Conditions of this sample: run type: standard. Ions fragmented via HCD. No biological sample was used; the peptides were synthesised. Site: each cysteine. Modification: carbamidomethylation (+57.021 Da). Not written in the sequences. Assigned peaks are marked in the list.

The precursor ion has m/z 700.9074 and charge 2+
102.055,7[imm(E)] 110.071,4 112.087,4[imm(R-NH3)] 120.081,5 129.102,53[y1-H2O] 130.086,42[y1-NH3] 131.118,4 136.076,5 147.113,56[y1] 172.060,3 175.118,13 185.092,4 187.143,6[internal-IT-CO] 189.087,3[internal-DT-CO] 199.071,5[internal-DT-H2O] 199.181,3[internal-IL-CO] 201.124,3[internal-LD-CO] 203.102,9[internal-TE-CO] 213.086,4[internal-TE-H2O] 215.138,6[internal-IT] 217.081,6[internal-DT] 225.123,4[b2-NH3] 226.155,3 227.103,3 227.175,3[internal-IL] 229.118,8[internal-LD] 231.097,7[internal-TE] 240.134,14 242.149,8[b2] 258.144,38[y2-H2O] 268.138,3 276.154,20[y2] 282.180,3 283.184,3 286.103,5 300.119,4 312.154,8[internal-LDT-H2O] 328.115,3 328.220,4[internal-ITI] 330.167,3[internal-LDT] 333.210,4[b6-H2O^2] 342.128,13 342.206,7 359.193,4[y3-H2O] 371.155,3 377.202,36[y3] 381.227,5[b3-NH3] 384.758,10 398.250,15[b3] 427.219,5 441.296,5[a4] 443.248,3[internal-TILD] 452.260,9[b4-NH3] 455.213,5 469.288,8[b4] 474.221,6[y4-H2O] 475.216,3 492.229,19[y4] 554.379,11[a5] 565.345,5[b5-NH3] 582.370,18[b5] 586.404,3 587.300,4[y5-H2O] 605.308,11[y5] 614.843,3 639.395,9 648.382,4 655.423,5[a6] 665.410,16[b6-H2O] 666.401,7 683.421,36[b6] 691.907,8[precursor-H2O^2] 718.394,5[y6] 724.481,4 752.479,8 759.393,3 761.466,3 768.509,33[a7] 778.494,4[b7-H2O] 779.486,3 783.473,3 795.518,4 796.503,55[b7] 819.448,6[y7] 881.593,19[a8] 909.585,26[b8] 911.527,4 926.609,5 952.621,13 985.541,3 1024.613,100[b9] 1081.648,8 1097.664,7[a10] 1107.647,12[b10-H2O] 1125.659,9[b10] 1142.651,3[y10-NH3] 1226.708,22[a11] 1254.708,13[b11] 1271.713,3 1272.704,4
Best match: LQRAITILDTEK
Confidence: 0.99
PTMs: none | Chemical formula: C61H109N17O20 | Mass error: -2.3 ppm | Explained intensity: 80% | Bonds covered: 10 of 11 | Neutral mass: 1399.800 Da